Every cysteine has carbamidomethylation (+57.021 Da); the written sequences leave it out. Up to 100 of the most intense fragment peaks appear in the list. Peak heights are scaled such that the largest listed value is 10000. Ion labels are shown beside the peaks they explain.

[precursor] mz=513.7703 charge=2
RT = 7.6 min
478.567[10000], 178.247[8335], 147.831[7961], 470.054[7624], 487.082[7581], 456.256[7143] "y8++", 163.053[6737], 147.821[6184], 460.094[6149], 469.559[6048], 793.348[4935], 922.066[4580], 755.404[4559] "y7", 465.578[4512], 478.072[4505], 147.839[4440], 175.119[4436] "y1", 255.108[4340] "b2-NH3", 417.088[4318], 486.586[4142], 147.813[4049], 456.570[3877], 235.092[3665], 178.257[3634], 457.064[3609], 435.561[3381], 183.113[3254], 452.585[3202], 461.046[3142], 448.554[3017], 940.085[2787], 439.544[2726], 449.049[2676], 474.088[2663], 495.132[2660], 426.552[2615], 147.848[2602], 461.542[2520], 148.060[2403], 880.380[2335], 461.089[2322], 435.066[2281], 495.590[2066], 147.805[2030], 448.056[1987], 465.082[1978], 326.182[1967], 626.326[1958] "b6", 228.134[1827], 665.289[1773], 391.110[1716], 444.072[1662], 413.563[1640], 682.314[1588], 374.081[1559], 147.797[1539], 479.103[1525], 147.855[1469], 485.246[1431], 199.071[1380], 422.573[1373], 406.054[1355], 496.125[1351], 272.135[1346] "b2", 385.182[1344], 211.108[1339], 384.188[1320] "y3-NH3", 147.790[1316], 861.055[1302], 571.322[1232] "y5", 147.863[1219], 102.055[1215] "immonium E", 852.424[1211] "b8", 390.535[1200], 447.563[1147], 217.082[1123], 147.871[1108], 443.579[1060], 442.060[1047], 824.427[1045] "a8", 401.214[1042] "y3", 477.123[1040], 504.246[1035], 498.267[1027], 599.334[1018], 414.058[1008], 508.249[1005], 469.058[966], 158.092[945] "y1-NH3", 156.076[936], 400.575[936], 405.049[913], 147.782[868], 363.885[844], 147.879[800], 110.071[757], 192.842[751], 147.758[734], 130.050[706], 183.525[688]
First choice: DRPSGIPER
ID confidence: medium, 65%
Next best: other (very low, 35%)
Measured neutral mass: 1025.526 Da

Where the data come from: The sample was sourced from Homo sapiens. Digestion of the proteins employed trypsin. The spectra come from Orbitrap Fusion Lumos, and fragmentation was by HCD.